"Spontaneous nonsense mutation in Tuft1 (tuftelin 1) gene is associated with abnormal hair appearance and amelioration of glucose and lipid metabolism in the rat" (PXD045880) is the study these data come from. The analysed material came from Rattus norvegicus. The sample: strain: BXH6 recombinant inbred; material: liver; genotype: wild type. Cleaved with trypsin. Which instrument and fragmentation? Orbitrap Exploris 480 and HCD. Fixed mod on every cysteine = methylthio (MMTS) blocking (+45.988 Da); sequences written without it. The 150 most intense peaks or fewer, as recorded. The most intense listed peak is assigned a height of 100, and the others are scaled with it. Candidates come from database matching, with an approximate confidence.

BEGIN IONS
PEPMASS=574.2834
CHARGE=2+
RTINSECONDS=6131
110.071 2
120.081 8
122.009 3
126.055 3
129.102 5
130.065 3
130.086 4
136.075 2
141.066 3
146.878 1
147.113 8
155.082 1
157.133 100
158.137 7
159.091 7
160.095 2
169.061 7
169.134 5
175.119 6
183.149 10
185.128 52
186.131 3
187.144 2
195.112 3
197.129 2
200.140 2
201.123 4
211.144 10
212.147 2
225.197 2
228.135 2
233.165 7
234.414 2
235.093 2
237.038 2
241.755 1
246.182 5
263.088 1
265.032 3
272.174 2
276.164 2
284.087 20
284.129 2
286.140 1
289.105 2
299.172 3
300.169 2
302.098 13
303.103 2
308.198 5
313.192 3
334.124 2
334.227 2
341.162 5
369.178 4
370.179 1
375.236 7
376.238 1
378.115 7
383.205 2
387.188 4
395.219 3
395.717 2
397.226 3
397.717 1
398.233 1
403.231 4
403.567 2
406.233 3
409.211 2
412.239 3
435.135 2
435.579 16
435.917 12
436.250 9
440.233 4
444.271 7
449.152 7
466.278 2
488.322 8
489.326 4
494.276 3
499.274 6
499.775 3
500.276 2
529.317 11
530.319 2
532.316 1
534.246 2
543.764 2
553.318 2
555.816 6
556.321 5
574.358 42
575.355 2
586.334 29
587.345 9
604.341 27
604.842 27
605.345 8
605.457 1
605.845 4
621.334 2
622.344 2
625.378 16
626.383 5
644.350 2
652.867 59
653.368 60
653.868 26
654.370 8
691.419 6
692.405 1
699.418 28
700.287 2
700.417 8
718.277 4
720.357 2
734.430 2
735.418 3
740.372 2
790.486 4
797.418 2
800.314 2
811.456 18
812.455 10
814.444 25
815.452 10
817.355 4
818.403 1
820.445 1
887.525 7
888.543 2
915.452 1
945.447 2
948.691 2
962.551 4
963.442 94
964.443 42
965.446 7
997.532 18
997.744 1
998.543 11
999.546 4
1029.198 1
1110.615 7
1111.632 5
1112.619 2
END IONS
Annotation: 147.11 [y1], 246.18 [y2], 529.32 [y4], 586.33 [y5], 699.42 [y6], 814.44 [y7], 963.44 [y8], 185.13 [b2], 334.12 [b3], 449.15 [b4], 129.10 [y1-18], 130.09 [y1-17], 797.42 [y7-17], 157.13 [a2], 155.08 [internal-GP], 235.09 [internal-LC-28], 237.04 [internal-CD-28], 263.09 [internal-LC], 265.03 [internal-CD], 286.14 [internal-DLG], 341.16 [internal-GPW], 378.12 [internal-LCD], 383.21 [internal-PWV], 435.14 [internal-CDLG], 159.09 [immonium W], 158.14 [a2 13C], 160.10 [immonium W 13C], 186.13 [b2 13C], 530.32 [y4 13C], 700.42 [y6 13C], 815.45 [y7 13C], 964.44 [y8 13C], 965.45 [y8 13C2]
Sequence: ALCDLGPWVK
Confidence: 99%
Modifications: only the fixed ones
Theoretical neutral mass: 1146.5566 Da
Cleavages seen: 7 of 9
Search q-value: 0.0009
Protein's organism: Rattus norvegicus